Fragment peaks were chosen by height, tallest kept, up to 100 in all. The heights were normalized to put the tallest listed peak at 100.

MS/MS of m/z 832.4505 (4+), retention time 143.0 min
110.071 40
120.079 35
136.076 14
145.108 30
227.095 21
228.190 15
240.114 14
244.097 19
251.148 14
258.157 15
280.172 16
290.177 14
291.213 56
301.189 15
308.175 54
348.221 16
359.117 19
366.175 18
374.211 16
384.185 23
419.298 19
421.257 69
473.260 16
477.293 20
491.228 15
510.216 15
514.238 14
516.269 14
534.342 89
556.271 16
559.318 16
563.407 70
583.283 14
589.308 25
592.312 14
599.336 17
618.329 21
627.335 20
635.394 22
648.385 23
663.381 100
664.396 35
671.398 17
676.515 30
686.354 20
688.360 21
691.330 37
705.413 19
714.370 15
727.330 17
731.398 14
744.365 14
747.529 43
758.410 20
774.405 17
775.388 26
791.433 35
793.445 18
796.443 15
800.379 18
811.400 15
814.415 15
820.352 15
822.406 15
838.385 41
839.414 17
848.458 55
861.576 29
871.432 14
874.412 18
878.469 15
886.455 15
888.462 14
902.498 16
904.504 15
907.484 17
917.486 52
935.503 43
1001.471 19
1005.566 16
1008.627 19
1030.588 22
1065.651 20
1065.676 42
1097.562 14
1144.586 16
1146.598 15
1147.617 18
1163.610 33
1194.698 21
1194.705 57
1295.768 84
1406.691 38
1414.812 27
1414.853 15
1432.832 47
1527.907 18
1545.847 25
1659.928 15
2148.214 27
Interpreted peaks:
mz,ion
291.213,y(1)
563.407,y(2)
747.529,y(4)
861.576,y(5)
1008.627,y(6)
1065.676,y(7)
1194.705,y(8)
1295.768,y(9)
648.385,y(9)^2
1432.832,y(10)
308.175,b(1)
421.257,b(2)
534.342,b(3)
663.381,b(4)
791.433,b(5)
848.458,b(6)
935.503,b(7)
1163.610,b(9)
1406.691,b(11)
1414.812,y(10)-H2O
1527.907,y(11)-H2O
774.405,b(5)-NH3
917.486,b(7)-H2O
1030.588,b(8)-H2O
1146.598,b(9)-NH3
251.148,internal IH
359.117,internal DQD
366.175,internal DIH
110.071,immonium H
120.079,immonium F
136.076,immonium Y
145.108,whole tag
Call: [iTRAQ4plex]-YLLEQGSLDQDFIDIHTEGFNALK[iTRAQ4plex]K[iTRAQ4plex] (0.99)
Modifications: an iTRAQ 4-plex tag on the N-terminus, an iTRAQ 4-plex tag on K24 and an iTRAQ 4-plex tag on K25; Chemical formula: C143[13C]9H236N35[15N]3O45; Cleavages seen: 18 of 24; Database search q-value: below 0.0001; Protein match: CbbBc protein (DN052_07920, A0A2W1K411); Position in protein: 294-318; Protein's organism: Acidithiobacillus ferrooxidans; Order not shown by the fragments: L8-D9, Q10-D11, F12-I15, A22-L23

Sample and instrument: Species of origin: Acidithiobacillus ferrooxidans ATCC 53993. Cells washed, sonicated; proteins precipitated, reduced (TCEP), alkylated (MMTS), trypsin-digested, iTRAQ 4-plex labelled (114 control, 115 adapted 100 mM CdSO4, 116 75 mM CdSO4 shock), pooled; nanoLC C18 250 min gradient, TripleTOF 5600 IDA. Sample conditions: strain: ATCC 53993; material: cells; itraq mix: control (114), adapted to 100 mM CdSO4 (115), 60 min shock in 75 mM CdSO4 (116). Digestion enzyme: trypsin. The instrument in this experiment was TripleTOF 5600.